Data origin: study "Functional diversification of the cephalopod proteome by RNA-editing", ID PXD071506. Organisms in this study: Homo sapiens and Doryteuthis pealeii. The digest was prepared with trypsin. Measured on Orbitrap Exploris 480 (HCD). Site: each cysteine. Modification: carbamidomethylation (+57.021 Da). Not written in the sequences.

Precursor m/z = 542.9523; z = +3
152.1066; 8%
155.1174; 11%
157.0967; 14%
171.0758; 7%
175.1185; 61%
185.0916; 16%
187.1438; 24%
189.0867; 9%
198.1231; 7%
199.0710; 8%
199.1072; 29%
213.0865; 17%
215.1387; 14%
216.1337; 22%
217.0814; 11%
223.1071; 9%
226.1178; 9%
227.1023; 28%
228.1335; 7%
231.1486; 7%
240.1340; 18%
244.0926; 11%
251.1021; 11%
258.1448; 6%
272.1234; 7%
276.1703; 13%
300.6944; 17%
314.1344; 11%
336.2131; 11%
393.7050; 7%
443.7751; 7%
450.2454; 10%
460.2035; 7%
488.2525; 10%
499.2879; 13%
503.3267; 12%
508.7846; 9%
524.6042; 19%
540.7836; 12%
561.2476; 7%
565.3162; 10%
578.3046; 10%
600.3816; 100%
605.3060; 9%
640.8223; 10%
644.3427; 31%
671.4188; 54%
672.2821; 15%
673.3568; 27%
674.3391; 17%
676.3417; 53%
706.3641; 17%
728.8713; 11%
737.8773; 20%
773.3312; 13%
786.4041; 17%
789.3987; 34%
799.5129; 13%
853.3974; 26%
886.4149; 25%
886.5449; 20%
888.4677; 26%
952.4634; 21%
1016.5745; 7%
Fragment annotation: 175.1185 = y1+ +R, 450.2454 = y3+ +FQ, 578.3046 = y4+ +Q, 706.3641 = y5+ +Q, 853.3974 = y6+ +M[+15.9949], 952.4634 = y7+ +V, 540.7836 = y8++ +K, 605.3060 = y9++ +E, 640.8223 = y10++ +A, 676.3417 = y11++ +A, 276.1703 = b2+ +FK, 789.3987 = y6-CH4SO+, 888.4677 = y7-CH4SO+, 508.7846 = y8-CH4SO++, 644.3427 = y11-CH4SO++, 272.1234 = internal AAE
Possible peptides:
1. FKAAEKVM[+15.9949]QQFQR [99%]
PTMs: oxidation on M8; Mass error: +0.2 ppm; Explained intensity: 31%; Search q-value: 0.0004; Observed mass: 1625.835 Da